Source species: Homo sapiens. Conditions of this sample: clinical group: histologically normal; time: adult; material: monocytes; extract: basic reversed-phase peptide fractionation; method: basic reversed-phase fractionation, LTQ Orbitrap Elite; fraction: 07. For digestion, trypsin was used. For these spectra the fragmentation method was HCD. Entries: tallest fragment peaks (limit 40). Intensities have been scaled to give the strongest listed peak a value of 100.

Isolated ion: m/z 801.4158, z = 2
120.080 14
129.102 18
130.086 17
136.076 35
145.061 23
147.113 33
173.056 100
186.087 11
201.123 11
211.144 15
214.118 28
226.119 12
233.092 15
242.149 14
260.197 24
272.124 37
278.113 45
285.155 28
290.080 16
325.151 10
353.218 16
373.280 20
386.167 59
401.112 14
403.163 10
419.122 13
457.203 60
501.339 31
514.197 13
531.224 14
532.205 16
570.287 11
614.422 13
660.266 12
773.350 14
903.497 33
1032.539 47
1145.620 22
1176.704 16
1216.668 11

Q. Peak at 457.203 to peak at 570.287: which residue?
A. The peaks are 113.084 apart, matching leucine or isoleucine (L/I) with residue mass 113.084.

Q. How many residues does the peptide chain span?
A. Number of residues: 13.

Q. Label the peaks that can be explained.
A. b1 173.056, b4 457.203, b3 386.167, y8 1032.539, b2 272.124, y1 147.113, y7 903.497, y4 501.339, internal VNA 285.155, internal VN 214.118, y2 260.197, a1 145.061, y9 1145.620, y3 373.280, y1-H2O 129.102, y1-NH3 130.086, internal EC[+57.0215] 290.080, internal LEC[+57.0215]E 532.205, internal EC[+57.0215]E-H2O 401.112, internal C[+57.0215]EIQ 531.224, internal IQ 242.149, internal EC[+57.0215]E 419.122, y5 614.422, b5 570.287, internal NA 186.087, y10 1216.668, internal LEC[+57.0215] 403.163

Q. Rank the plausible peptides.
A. [+43.0058]-EVNALEC[+57.0215]EIQLLK
Probability: 0.99
Other possibilities: none

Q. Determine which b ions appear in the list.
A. b1, b2, b3, b4 and b5.

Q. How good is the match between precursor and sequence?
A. Calculated m/z: 801.4138; error: +2.5 ppm.

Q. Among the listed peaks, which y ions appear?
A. y1, y2, y3, y4, y5, y7, y8, y9 and y10.